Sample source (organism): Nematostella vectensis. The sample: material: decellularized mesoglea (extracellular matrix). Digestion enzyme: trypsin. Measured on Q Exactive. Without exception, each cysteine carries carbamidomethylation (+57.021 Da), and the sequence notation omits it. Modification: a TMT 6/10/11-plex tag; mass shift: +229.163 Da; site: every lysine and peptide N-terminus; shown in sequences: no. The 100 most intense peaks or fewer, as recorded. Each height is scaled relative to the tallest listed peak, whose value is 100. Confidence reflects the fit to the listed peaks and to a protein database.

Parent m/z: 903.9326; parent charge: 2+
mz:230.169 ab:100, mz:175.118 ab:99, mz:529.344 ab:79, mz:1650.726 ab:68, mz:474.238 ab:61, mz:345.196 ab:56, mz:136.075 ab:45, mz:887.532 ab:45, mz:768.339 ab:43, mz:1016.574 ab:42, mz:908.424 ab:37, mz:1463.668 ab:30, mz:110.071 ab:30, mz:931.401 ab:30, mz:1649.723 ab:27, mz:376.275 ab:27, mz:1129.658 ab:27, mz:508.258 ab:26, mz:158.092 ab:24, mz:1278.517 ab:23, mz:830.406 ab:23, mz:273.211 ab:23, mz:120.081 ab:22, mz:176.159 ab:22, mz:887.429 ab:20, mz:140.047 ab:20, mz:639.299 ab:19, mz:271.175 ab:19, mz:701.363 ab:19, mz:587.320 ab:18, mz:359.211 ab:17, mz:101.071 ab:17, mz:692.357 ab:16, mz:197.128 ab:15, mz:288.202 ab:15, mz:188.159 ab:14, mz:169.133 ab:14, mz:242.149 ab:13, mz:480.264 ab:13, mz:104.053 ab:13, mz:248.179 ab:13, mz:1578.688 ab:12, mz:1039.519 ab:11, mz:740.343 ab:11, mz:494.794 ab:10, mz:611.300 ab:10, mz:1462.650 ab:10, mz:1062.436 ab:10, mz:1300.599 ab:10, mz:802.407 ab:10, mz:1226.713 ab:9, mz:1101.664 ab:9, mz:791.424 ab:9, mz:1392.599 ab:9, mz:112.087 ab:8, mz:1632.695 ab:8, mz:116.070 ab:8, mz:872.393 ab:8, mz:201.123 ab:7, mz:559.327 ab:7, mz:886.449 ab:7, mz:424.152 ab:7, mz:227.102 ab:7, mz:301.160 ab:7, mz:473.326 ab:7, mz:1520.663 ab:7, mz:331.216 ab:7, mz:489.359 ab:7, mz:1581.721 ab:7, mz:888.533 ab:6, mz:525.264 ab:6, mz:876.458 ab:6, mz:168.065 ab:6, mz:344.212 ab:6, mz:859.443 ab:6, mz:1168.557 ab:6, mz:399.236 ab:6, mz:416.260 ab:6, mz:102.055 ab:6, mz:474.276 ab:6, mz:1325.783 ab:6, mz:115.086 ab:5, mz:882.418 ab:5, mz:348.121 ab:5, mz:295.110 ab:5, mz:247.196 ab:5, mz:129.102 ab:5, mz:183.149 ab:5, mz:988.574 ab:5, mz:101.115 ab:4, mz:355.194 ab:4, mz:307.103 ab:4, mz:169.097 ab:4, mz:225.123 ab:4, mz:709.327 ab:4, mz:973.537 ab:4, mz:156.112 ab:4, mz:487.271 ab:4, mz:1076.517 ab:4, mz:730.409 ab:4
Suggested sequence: DYMEYMTDLQLR (confidence 0.99)
Formula: C76[13C]4H124N17[15N]O25S2
Precursor error: -1.4 ppm
Bonds covered: 10 of 11
Source protein: Rho GTPase-activating protein 26 (NEMVEDRAFT_v1g201260, A7RS04)
Protein's organism: Nematostella vectensis
Neutral mass: 1805.851 Da
Order not fixed by the main ion series: T7-D8
Peak assignments: 230.169 cleaved tag, 175.118 y_1, 529.344 y_4, 345.196 b_1, 136.075 Y immonium, 768.339 b_4, 931.401 b_5, 508.258 b_2, 158.092 y_1-NH3, 1278.517 b_8, 639.299 b_3, 271.175 y_2-NH3, 101.071 Q immonium, 288.202 y_2, 480.264 a_2, 104.053 M immonium, 1039.519 y_8, 740.343 a_4, 611.300 a_3, 1062.436 b_6, 112.087 R-NH3 immonium, 424.152 internal YME, 876.458 y_7, 1168.557 y_9, 399.236 y_3-NH3, 416.260 y_3, 102.055 E immonium, 348.121 internal MTD